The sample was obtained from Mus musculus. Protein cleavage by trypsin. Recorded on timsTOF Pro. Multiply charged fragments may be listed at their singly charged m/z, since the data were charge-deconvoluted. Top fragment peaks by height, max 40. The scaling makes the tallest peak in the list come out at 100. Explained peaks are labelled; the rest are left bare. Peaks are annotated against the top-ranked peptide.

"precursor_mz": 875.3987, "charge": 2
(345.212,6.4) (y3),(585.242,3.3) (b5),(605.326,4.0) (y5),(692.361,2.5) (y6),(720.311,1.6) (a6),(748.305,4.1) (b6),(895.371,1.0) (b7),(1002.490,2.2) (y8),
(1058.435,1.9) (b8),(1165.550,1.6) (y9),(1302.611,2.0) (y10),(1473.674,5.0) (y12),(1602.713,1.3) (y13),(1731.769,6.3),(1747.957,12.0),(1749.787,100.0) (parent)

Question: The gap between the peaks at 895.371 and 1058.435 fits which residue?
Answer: Difference 163.064, in line with tyrosine (Y) (residue mass 163.063).

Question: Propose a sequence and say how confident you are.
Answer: FEGNHYFYSPYPTK [0.99]